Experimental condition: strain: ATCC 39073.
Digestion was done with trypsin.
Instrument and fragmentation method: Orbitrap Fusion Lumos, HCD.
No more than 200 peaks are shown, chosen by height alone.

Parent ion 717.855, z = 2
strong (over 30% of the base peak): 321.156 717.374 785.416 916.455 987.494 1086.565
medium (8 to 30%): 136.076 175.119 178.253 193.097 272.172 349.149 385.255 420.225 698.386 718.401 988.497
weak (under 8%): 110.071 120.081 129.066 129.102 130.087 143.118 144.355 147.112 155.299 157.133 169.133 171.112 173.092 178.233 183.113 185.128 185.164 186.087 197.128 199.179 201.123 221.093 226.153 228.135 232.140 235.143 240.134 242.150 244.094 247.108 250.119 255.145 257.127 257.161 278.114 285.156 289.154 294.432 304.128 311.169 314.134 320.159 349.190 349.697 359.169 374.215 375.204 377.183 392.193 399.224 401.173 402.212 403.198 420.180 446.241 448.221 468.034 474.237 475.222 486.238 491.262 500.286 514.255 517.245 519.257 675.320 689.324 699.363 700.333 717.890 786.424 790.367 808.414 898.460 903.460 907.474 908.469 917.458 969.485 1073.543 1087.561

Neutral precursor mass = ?
A neutral mass of 1433.695 Da follows from (m/z − 1.00728) × 2.

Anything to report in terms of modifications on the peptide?
No reportable modification.

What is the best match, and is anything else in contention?
AGGYVAMSPTDIPR
Est. probability: 0.99

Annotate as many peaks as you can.
ion	m/z
b2	129.066
Y immonium	136.076
internal-VA-CO	143.118
internal-VA	171.112
y1	175.119
b3	186.087
internal-GY-CO	193.097
internal-GY	221.093
y2-NH3	255.145
y2	272.172
internal-GGY	278.114
internal-PTD	314.134
internal-GYV	320.159
a4	321.156
b4	349.149
internal-GGYV	377.183
y3	385.255
a5	420.225
b5	448.221
a6	491.262
y4	500.286
b6	519.257
y6	698.386
y7	785.416
y7 13C	786.424
y8	916.455
y8 13C	917.458
y9-H2O	969.485
y9	987.494
y9 13C	988.497
y10	1086.565
y10 13C	1087.561

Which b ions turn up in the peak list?
b2, b3, b4, b5 and b6.